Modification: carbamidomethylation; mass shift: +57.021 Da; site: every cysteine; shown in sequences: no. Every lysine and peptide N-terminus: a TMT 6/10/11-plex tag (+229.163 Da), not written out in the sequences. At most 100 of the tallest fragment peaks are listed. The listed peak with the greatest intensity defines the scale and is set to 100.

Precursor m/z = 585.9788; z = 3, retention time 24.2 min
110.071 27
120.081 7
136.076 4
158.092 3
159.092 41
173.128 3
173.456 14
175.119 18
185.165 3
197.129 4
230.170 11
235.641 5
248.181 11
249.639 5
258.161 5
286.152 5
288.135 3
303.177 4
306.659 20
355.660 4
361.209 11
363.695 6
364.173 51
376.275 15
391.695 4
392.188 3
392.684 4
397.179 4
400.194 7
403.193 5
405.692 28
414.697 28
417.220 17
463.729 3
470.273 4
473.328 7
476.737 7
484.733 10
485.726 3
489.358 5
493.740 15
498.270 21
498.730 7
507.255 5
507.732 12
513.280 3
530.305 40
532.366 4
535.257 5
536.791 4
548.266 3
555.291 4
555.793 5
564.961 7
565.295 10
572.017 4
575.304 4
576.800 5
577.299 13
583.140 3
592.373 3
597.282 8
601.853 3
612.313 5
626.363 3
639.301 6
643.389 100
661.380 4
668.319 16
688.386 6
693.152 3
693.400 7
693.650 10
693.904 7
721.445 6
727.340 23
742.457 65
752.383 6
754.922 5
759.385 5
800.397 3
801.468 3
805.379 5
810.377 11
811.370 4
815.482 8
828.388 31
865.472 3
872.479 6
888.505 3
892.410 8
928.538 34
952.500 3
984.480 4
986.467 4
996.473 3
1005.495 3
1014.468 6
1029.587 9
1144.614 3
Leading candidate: MHNDTWVLLNQR [0.99]
Mods: only the fixed ones
Elemental formula: C74[13C]4H123N22[15N]O21S
Calculated monoisotopic mass: 1754.9089 Da
Precursor error: +3.2 ppm
Share of listed intensity explained: 65%
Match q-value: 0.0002
Protein's organism: Homo sapiens
Order not shown by the fragments: none
Fragment ions: y1+ at 175.12, y2+ at 303.18, y3+ at 417.22, y4+ at 530.31, y5+ at 643.39, y6+ at 742.46, y7+ at 928.54, y8+ at 1029.59, y9+ at 1144.61, b1+ at 361.21, b2+ at 498.27, b2++ at 249.64, b3+ at 612.31, b3++ at 306.66, b4+ at 727.34, b4++ at 364.17, b5+ at 828.39, b5++ at 414.70, b6+ at 1014.47, b6++ at 507.73, y1-NH3+ at 158.09, y2-NH3+ at 286.15, y3-NH3+ at 400.19, y4-NH3+ at 513.28, y5-NH3+ at 626.36, b4-NH3++ at 355.66, b5-H2O+ at 810.38, b5-H2O++ at 405.69, b6-H2O++ at 498.73, b7-H2O++ at 548.27, a2+ at 470.27, a5+ at 800.40, a6+ at 986.47, int. TW at 288.14, H immonium at 110.07, W immonium at 159.09, intact tag at 230.17

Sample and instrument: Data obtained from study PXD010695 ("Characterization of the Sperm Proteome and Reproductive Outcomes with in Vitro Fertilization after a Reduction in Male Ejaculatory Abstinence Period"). The sample originates from Homo sapiens. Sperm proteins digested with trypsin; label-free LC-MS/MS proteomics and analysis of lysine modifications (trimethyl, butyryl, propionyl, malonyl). The sample: material: sperm from semen; clinical group: normal. The digestion used trypsin. Spectra from Orbitrap Fusion, fragmentation method HCD.